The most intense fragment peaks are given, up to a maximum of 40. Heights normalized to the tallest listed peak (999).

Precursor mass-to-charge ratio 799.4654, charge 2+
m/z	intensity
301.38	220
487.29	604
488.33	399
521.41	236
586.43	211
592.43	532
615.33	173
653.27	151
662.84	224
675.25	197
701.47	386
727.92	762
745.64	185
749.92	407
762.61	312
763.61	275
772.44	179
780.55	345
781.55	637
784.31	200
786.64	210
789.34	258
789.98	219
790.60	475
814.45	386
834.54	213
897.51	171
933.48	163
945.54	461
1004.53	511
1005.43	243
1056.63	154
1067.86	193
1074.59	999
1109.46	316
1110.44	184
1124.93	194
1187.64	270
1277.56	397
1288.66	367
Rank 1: VPLTIEMLDINVLK
Chance of being right: 99%
Next best: none
Modified residues: none
Chemical formula: C73H128N16O21S
Precursor error: +0.1 ppm
Explained intensity: 36%
Cleavages seen: 8 of 13
From protein: Serine/threonine protein kinase KIN1 (KIN1, P13185)
Protein positions: 414-427
Protein's organism: Saccharomyces cerevisiae
Peak labels:
- 586.43: y5+
- 701.47: y6+
- 814.45: y7+
- 945.54: y8+
- 1074.59: y9+
- 1187.64: y10+
- 1288.66: y11+
- 749.92: y13++
- 653.27: b6+
- 784.31: b7+
- 897.51: b8+
- 1056.63: y9-H2O+
- 790.60: precursor-H2O++

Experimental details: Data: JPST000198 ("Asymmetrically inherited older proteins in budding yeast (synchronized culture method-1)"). The origin of the sample is Saccharomyces cerevisiae. Recorded for this sample: material: mother cells; treatment: alpha-factor synchronization; time: one cell cycle after G1 release; fraction: fraction 4. The proteins underwent trypsin digestion. What were the spectra measured on? LTQ Orbitrap. Low-resolution MS/MS; allow 0.5 m/z on fragment masses.